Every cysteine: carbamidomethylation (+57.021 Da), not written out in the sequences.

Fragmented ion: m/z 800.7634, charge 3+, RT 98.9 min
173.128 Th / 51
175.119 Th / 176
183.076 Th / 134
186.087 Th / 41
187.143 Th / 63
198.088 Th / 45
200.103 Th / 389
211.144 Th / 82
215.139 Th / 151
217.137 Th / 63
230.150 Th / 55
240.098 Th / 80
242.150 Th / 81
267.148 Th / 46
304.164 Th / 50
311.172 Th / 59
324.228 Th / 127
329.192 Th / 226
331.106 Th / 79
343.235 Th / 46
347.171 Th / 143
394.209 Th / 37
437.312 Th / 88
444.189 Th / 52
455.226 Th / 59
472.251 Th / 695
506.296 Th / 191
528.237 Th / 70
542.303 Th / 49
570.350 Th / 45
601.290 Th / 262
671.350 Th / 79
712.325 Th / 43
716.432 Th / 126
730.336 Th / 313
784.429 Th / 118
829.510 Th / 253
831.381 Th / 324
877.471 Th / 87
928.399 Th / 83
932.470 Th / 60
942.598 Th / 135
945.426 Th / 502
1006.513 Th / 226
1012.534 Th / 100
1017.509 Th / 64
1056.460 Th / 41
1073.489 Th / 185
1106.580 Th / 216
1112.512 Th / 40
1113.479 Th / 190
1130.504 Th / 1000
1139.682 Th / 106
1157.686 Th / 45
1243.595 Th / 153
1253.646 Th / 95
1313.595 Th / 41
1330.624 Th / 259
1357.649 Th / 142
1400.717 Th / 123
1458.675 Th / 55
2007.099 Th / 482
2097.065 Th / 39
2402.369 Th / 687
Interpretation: LTKYPLLLQSIGQNTEEPAER (0.99)
Modified residues: none
Elemental formula: C106H174N28O35
Calculated monoisotopic mass: 2399.2696 Da
Cleavages seen: 17 of 20
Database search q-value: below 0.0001
Source protein: Rho guanine nucleotide exchange factor 1 (Arhgef1, Q9Z1I6)
Residues: 563-583
Protein's organism: Rattus norvegicus
Measured neutral mass: 2399.268 Da
Stretches of unproven order: L1-T2, P5-L6, P18-A19
Labelled peaks: 175.119 is y1, 186.087 is int GQ, 187.143 is a2, 211.144 is int PL, 215.139 is b2, 230.150 is int TK, 242.150 is int LQ, 304.164 is y2, 324.228 is int PLL, 343.235 is b3, 437.312 is int PLLL, 455.226 is y4-NH3, 472.251 is y4, 506.296 is b4, 528.237 is y9-H2O++, 570.350 is b10-H2O++, 601.290 is y5, 712.325 is y6-H2O, 716.432 is b6, 730.336 is y6, 829.510 is b7, 831.381 is y7, 928.399 is y8-NH3, 942.598 is b8, 945.426 is y8, 1056.460 is y9-NH3, 1073.489 is y9, 1112.512 is y10-H2O, 1113.479 is y10-NH3, 1130.504 is y10, 1139.682 is b10-H2O, 1157.686 is b10, 1243.595 is y11, 1313.595 is y12-NH3, 1330.624 is y12, 1458.675 is y13

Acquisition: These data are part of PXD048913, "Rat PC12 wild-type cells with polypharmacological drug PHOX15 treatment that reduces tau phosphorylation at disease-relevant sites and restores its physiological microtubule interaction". Derived from Rattus norvegicus. Protein cleavage by trypsin. The mass spectrometer was Q Exactive.